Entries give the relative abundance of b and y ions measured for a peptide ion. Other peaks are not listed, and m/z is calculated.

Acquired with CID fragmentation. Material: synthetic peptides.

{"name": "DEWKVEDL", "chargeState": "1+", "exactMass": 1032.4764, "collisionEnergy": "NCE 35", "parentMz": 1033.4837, "mz": [431.156, 559.251, 603.335, 658.320, 787.362, 789.414, 902.389, 918.457], "RelativeIntensity": [22, 22, 16, 86, 65, 43, 100, 13], "annotation": ["b3", "b4", "y5", "b5", "b6", "y6", "b7", "y7"]}

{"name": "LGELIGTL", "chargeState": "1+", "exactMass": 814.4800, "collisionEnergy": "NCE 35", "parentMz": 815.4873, "mz": [233.150, 300.155, 403.255, 413.239, 516.339, 526.324, 583.345, 645.382, 684.393, 702.403], "RelativeIntensity": [1, 34, 11, 43, 15, 100, 38, 3, 78, 4], "annotation": ["y2", "b3", "y4", "b4", "y5", "b5", "b6", "y6", "b7", "y7"]}

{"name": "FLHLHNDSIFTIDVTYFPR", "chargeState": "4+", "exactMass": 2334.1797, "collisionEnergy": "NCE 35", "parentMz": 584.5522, "mz": [175.119, 254.806, 256.155, 261.160, 272.172, 291.655, 324.684, 342.179, 381.706, 391.713, 419.240, 439.219, 442.559, 449.227, 480.254, 482.735, 505.769, 511.303, 518.596, 539.277, 551.619, 556.293, 582.303, 612.812, 629.827, 639.656, 648.362, 663.336, 683.351, 686.369, 688.679, 692.350, 719.878, 721.030, 762.405, 777.391, 782.420, 826.925, 877.432, 897.446, 958.981, 964.464, 1077.548], "RelativeIntensity": [2, 9, 2, 2, 12, 8, 1, 12, 1, 8, 55, 5, 2, 7, 3, 9, 3, 1, 26, 12, 45, 9, 2, 9, 2, 9, 2, 19, 45, 7, 4, 2, 16, 4, 2, 100, 5, 54, 19, 6, 2, 1, 2], "annotation": ["y1", "b6+++", "b4++", "b2", "y2", "y4++", "b5++", "y5++", "b6++", "y6++", "y3", "b7++", "b11+++", "y7++", "b12+++", "b8++", "y8++", "b4", "b13+++", "b9++", "b14+++", "y9++", "y4", "b10++", "y10++", "b16+++", "b5", "b11++", "y5", "y11++", "b17+++", "y17+++", "b12++", "b18+++", "b6", "b13++", "y6", "b14++", "b7", "y7", "b16++", "b8", "b9"]}

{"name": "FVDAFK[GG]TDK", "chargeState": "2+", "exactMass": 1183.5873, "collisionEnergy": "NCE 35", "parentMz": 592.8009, "mz": [247.144, 262.140, 362.171, 363.187, 376.701, 433.208, 469.733, 519.748, 580.277, 605.325, 752.394, 822.414, 823.431, 923.462, 938.458, 1037.526, 1038.489], "RelativeIntensity": [19, 2, 17, 13, 1, 8, 11, 6, 5, 20, 32, 8, 22, 3, 100, 3, 5], "annotation": ["b2", "y2", "b3", "y3", "y5++", "b4", "y7++", "b8++", "b5", "y4", "y5", "b6", "y6", "b7", "y7", "y8", "b8"]}

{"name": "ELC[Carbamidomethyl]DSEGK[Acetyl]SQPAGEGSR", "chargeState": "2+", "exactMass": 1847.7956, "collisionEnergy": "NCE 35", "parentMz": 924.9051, "mz": [319.172, 448.215, 505.237, 518.192, 576.274, 673.326, 734.266, 791.288, 801.385, 803.842, 888.417, 961.393, 1048.425, 1058.522, 1115.544, 1176.484, 1244.587, 1331.619, 1344.574, 1401.595, 1446.646, 1530.638], "RelativeIntensity": [5, 2, 11, 1, 2, 100, 3, 2, 14, 9, 33, 13, 6, 4, 17, 28, 4, 4, 6, 1, 3, 4], "annotation": ["y3", "y4", "y5", "b4", "y6", "y7", "b6", "b7", "y8", "y15++", "y9", "b8", "b9", "y10", "y11", "b10", "y12", "y13", "b12", "b13", "y14", "b14"]}

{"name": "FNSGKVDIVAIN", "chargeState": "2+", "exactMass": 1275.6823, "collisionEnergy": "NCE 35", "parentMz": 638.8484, "mz": [246.145, 262.119, 317.182, 416.250, 480.761, 508.293, 516.280, 529.334, 534.267, 572.822, 748.362, 861.446, 928.546, 960.515, 1015.578, 1031.552, 1144.636], "RelativeIntensity": [11, 3, 8, 9, 5, 8, 78, 2, 11, 100, 3, 20, 2, 40, 7, 74, 18], "annotation": ["y2", "b2", "y3", "y4", "b9++", "y10++", "b10++", "y5", "b5", "b11++", "b7", "b8", "y9", "b9", "y10", "b10", "b11"]}

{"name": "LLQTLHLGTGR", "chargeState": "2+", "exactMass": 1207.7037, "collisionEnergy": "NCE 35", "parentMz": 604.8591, "mz": [175.119, 227.175, 232.140, 320.680, 333.188, 355.234, 377.222, 390.210, 410.258, 427.746, 438.769, 456.282, 489.293, 491.775, 503.294, 517.803, 548.317, 569.366, 640.353, 706.425, 753.437, 819.509, 854.484, 876.530, 977.578, 982.543, 1034.599, 1095.627], "RelativeIntensity": [2, 19, 3, 3, 4, 8, 3, 43, 1, 6, 11, 20, 3, 61, 41, 5, 35, 14, 100, 25, 37, 31, 53, 8, 4, 69, 3, 3], "annotation": ["y1", "b2", "y2", "y6++", "y3", "b3", "y7++", "y4", "b7++", "y8++", "b8++", "b4", "b9++", "y9++", "y5", "b10++", "y10++", "b5", "y6", "b6", "y7", "b7", "y8", "b8", "b9", "y9", "b10", "y10"]}

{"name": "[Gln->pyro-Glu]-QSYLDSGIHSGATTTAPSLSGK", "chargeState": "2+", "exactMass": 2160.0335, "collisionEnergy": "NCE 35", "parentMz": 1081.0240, "mz": [362.135, 404.250, 475.219, 491.282, 545.791, 588.335, 589.307, 590.246, 650.794, 657.836, 659.372, 677.278, 714.378, 734.299, 742.889, 760.420, 786.405, 787.360, 835.886, 843.918, 847.383, 861.468, 879.402, 900.460, 962.515, 981.992, 984.442, 1007.971, 1025.508, 1033.552, 1071.474, 1090.574, 1128.496, 1177.606, 1199.533, 1300.580, 1314.665, 1401.628, 1427.749, 1484.770, 1502.676, 1571.802, 1573.713, 1670.766, 1686.829, 1757.798, 1870.882, 1957.914], "RelativeIntensity": [1, 6, 10, 6, 1, 100, 35, 27, 1, 8, 32, 8, 3, 14, 6, 19, 95, 26, 5, 9, 8, 24, 1, 8, 30, 3, 53, 2, 3, 10, 10, 34, 8, 75, 24, 11, 69, 5, 4, 19, 11, 5, 42, 1, 3, 3, 6, 3], "annotation": ["b3", "y4", "b4", "y5", "y12++", "y6", "y13++", "b5", "b13++", "y14++", "y7", "b6", "y15++", "b7", "y16++", "y8", "y17++", "b16++", "b17++", "y18++", "b8", "y9", "b18++", "y19++", "y10", "y20++", "b9", "b21++", "y21++", "y11", "b10", "y12", "b11", "y13", "b12", "b13", "y14", "b14", "y15", "y16", "b15", "y17", "b16", "b17", "y18", "b18", "b19", "b20"]}

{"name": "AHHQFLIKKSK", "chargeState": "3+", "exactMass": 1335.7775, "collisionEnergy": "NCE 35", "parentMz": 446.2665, "mz": [147.113, 209.103, 234.145, 245.671, 302.213, 311.148, 346.162, 358.755, 362.240, 367.690, 424.232, 432.289, 474.221, 488.280, 490.335, 496.319, 552.327, 564.848, 595.843, 603.419, 621.289, 633.378, 716.503, 734.373, 847.457, 863.571], "RelativeIntensity": [3, 54, 2, 1, 2, 4, 5, 3, 3, 20, 9, 10, 2, 4, 8, 14, 6, 100, 12, 12, 5, 4, 2, 3, 2, 3], "annotation": ["y1", "b2", "y2", "y4++", "y5++", "b5++", "b3", "y6++", "y3", "b6++", "b7++", "y7++", "b4", "b8++", "y4", "y8++", "b9++", "y9++", "b10++", "y5", "b5", "y10++", "y6", "b6", "b7", "y7"]}

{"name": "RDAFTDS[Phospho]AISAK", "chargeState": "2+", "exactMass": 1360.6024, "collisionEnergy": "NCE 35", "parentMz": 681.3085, "mz": [218.150, 272.135, 305.182, 328.654, 343.172, 353.661, 386.168, 418.266, 436.692, 437.161, 472.679, 489.303, 490.241, 510.226, 529.221, 545.744, 572.737, 591.289, 603.258, 608.256, 656.302, 706.315, 771.328, 872.376, 873.314, 944.351, 1019.445, 1057.435, 1090.482, 1144.467, 1205.509, 1215.504], "RelativeIntensity": [7, 38, 71, 1, 10, 2, 9, 18, 5, 8, 19, 44, 30, 13, 5, 14, 10, 16, 11, 17, 60, 100, 8, 16, 6, 11, 9, 64, 26, 4, 1, 20], "annotation": ["y2", "b2", "y3", "y6++", "b3", "b6++", "y7++", "y4", "y8++", "b7++", "b8++", "y5", "b4", "y9++", "b9++", "y10++", "b10++", "b5", "y11++", "b11++", "y6", "b6", "y7", "y8", "b7", "b8", "y9", "b9", "y10", "b10", "y11", "b11"]}

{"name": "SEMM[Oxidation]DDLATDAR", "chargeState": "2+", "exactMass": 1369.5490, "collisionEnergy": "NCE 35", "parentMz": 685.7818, "mz": [217.082, 246.156, 323.680, 348.122, 361.183, 381.193, 438.707, 462.231, 495.158, 512.224, 533.268, 577.744, 610.185, 642.266, 646.352, 725.212, 761.379, 838.296, 876.406, 909.333, 1010.381, 1023.441, 1125.407, 1154.482, 1196.445], "RelativeIntensity": [3, 13, 1, 3, 11, 1, 2, 28, 8, 4, 34, 100, 8, 8, 12, 7, 13, 13, 24, 16, 7, 20, 10, 9, 2], "annotation": ["b2", "y2", "y6++", "b3", "y3", "y7++", "y8++", "y4", "b4", "y9++", "y5", "y10++", "b5", "y11++", "y6", "b6", "y7", "b7", "y8", "b8", "b9", "y9", "b10", "y10", "b11"]}